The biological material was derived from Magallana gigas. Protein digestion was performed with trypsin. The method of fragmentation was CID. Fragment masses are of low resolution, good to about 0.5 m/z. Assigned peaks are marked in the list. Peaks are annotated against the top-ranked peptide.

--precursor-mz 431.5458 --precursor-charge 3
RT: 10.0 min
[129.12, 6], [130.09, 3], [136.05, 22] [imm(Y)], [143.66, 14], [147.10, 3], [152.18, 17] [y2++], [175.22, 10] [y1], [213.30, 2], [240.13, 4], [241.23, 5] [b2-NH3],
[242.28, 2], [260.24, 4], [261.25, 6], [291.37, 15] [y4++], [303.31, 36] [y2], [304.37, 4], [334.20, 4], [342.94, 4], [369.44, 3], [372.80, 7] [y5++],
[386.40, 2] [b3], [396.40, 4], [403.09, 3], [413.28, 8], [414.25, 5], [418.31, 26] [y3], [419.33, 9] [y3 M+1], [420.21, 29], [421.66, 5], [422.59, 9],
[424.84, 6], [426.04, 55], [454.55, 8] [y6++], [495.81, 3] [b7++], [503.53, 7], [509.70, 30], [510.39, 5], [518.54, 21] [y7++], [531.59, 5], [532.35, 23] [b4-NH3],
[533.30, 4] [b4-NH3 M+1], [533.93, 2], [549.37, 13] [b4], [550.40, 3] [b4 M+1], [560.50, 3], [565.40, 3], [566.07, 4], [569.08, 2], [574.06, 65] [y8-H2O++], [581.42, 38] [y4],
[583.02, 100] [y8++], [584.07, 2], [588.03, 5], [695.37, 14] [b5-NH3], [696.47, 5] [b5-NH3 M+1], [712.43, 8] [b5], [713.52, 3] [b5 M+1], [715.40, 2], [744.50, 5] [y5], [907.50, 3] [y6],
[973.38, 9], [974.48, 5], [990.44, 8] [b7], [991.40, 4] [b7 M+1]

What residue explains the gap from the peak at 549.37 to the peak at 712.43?
Gap of 163.06 observed, consistent with residue mass 163.06 for tyrosine (Y).

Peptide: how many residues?
9 residues.

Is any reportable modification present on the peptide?
No, nothing to report.

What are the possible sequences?
KEQYYYDKR
ID confidence: secure
Other contenders: none close

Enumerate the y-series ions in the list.
y1, y2, y3, y4, y5, y6, y7 and y8.